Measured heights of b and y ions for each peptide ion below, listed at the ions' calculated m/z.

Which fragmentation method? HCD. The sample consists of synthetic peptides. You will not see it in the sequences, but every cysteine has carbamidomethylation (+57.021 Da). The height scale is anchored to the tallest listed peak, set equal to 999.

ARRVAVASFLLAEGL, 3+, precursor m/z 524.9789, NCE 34
536.325=999 <b(10)++>
592.867=923 <b(11)++>
628.385=618 <b(12)++>
692.907=448 <b(13)++>
132.102=397 <y(1)>
189.123=367 <y(2)>
479.783=353 <b(9)++>
721.417=220 <b(14)++>
958.558=43 <b(9)>
1071.642=37 <b(10)>
406.248=26 <b(8)++>
318.166=24 <y(3)>
362.732=9 <b(7)++>

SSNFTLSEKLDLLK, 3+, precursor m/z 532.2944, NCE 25
710.906=999 <y(12)++>
653.884=449 <y(11)++>
580.350=267 <y(10)++>
754.422=222 <y(13)++>
175.071=216 <b(2)>
529.826=86 <y(9)++>
473.284=56 <y(8)++>
945.562=52 <y(8)>
147.113=44 <y(1)>
373.281=41 <y(3)>
1159.693=30 <y(10)>
289.114=28 <b(3)>
1058.646=27 <y(9)>
601.392=26 <y(5)>
858.529=18 <y(7)>
729.487=17 <y(6)>
260.197=16 <y(2)>
436.183=16 <b(4)>
488.308=8 <y(4)>
611.801=6 <b(11)++>

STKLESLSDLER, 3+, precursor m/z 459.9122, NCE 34
619.305=999 <y(5)>
417.246=621 <y(3)>
532.273=427 <y(4)>
175.119=289 <y(1)>
646.341=225 <b(6)>
304.162=168 <y(2)>
430.266=87 <b(4)>
189.087=78 <b(2)>
559.309=72 <b(5)>
732.389=53 <y(6)>
819.421=36 <y(7)>
317.182=29 <b(3)>
759.425=27 <b(7)>
948.463=22 <y(8)>
1061.547=21 <y(9)>
595.325=21 <y(10)++>
209.126=15 <y(3)++>
310.156=14 <y(5)++>
323.674=12 <b(6)++>
423.732=6 <b(8)++>
961.484=4 <b(9)>

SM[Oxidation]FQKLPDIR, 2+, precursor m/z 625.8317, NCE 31
288.203=999 <y(2)>
175.119=348 <y(1)>
500.283=244 <y(4)>
741.462=221 <y(6)>
235.075=190 <b(2)>
613.367=189 <y(5)>
963.460=136 <b(8)>
1016.589=133 <y(8)>
751.381=112 <b(6)>
869.520=106 <y(7)>
848.433=75 <b(7)>
382.143=53 <b(3)>
510.202=50 <b(4)>
508.798=45 <y(8)++>
638.297=18 <b(5)>
582.316=18 <y(9)++>

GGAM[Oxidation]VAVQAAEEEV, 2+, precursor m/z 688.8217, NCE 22
602.297=999 <b(7)>
775.347=664 <y(7)>
1130.515=471 <b(12)>
730.355=470 <b(8)>
503.228=412 <b(6)>
801.392=411 <b(9)>
872.429=371 <b(10)>
647.288=334 <y(6)>
432.191=323 <b(5)>
1001.472=290 <b(11)>
247.129=225 <y(2)>
576.251=194 <y(5)>
118.086=190 <y(1)>
333.123=172 <b(4)>
874.415=162 <y(8)>
1259.557=139 <b(13)>
376.171=134 <y(3)>

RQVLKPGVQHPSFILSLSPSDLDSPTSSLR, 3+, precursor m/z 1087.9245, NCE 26
1274.622=999 <y(12)>
994.576=769 <b(18)++>
572.341=729 <b(10)++>
851.002=608 <b(15)++>
951.060=550 <b(17)++>
1361.654=542 <y(13)>
794.460=537 <b(14)++>
747.400=523 <y(7)>
625.414=441 <b(5)>
894.518=380 <b(16)++>
1143.675=323 <b(10)>
975.511=286 <y(9)>
1561.770=263 <y(15)>
737.917=231 <b(13)++>
1474.738=213 <y(14)>
1674.854=199 <y(16)>
175.119=130 <y(1)>
637.815=127 <y(12)++>
1060.050=124 <y(20)++>
862.427=121 <y(8)>

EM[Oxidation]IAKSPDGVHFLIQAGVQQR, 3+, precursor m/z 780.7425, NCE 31
786.422=999 <y(7)>
899.506=906 <y(8)>
1012.590=695 <y(9)>
591.285=574 <b(11)++>
658.363=537 <y(6)>
1159.658=535 <y(10)>
277.085=530 <b(2)>
587.326=503 <y(5)>
876.463=400 <y(16)++>
664.819=398 <b(12)++>
832.947=343 <y(15)++>
976.029=337 <y(18)++>
648.862=327 <y(11)++>
721.361=296 <b(13)++>
940.510=292 <y(17)++>
390.169=232 <b(3)>
877.451=220 <b(16)++>
1044.503=191 <b(10)>
1032.571=185 <y(19)++>
726.907=169 <y(13)++>
175.119=146 <y(1)>
777.903=134 <b(14)++>
431.236=115 <y(3)>
1296.717=104 <y(11)>
461.206=94 <b(4)>
888.413=85 <b(8)>
676.333=71 <b(6)>
841.932=65 <b(15)++>
530.305=59 <y(4)>
303.178=41 <y(2)>
589.301=38 <b(5)>
1452.807=31 <y(13)>

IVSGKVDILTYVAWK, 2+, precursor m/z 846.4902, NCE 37
333.192=999 <y(2)>
147.113=965 <y(1)>
404.229=750 <y(3)>
213.160=614 <b(2)>
1108.604=370 <y(9)>
880.493=326 <y(7)>
767.409=261 <y(6)>
1207.672=175 <y(10)>
503.298=173 <y(4)>
699.404=137 <b(7)>
1026.619=132 <b(10)>
666.361=117 <y(5)>
584.377=112 <b(6)>
595.345=106 <b(11)++>
300.192=101 <b(3)>

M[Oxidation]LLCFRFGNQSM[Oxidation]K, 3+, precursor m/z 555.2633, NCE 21
702.332=999 <y(11)++>
645.790=464 <y(10)++>
261.127=189 <b(2)>
758.874=154 <y(12)++>
565.774=138 <y(9)++>
374.211=92 <b(3)>
492.240=52 <y(8)++>
492.743=23 <b(7)++>
419.209=17 <b(6)++>
147.113=13 <y(1)>
680.303=12 <y(6)>
578.276=11 <b(9)++>
509.239=9 <y(4)>
681.310=9 <b(5)>
642.305=9 <b(10)++>
414.189=9 <y(7)++>
381.180=9 <y(3)>

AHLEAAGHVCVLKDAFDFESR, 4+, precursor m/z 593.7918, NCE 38
209.103=999 <b(2)>
538.262=606 <y(4)>
653.289=435 <y(5)>
262.151=409 <y(2)>
986.421=316 <y(8)>
871.394=278 <y(7)>
800.357=262 <y(6)>
175.119=214 <y(1)>
322.187=187 <b(3)>
394.196=158 <b(8)++>
650.326=152 <b(7)>
391.194=146 <y(3)>
1114.516=122 <y(9)>
523.745=107 <b(10)++>
593.304=98 <b(6)>
451.230=81 <b(4)>
1227.600=81 <y(10)>
522.267=68 <b(5)>
226.119=58 <b(4)++>
787.385=54 <b(8)>
557.762=47 <y(9)++>
890.428=46 <y(15)++>
1486.699=40 <y(12)>
743.853=37 <y(12)++>
573.280=37 <b(11)++>
961.465=33 <y(17)++>
751.383=32 <b(14)++>
925.946=30 <y(16)++>
1326.669=29 <y(11)>
443.730=29 <b(9)++>
496.238=28 <y(12)+++>
733.349=27 <b(20)+++>
614.304=26 <y(10)++>
1585.768=26 <y(13)>
1145.552=25 <b(11)>
501.258=19 <b(14)+++>
886.453=18 <b(9)>
793.388=18 <y(13)++>
296.156=13 <b(9)+++>
860.435=12 <b(16)++>

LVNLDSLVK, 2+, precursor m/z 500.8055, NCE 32
788.451=999 <y(7)>
213.160=277 <b(2)>
147.113=233 <y(1)>
887.520=182 <y(8)>
561.324=161 <y(5)>
674.408=146 <y(6)>
327.203=115 <b(3)>
446.297=94 <y(4)>
246.181=81 <y(2)>

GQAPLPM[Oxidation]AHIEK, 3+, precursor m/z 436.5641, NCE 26
841.424=999 <y(7)>
186.087=938 <b(2)>
421.215=935 <y(7)++>
526.284=591 <y(9)++>
561.802=572 <y(10)++>
257.124=295 <b(3)>
477.758=135 <y(8)++>
954.508=84 <y(8)>
147.113=82 <y(1)>
597.336=50 <y(5)>
276.155=50 <y(2)>
744.371=35 <y(6)>
389.239=23 <y(3)>
1051.560=13 <y(9)>
372.689=10 <y(6)++>
299.171=9 <y(5)++>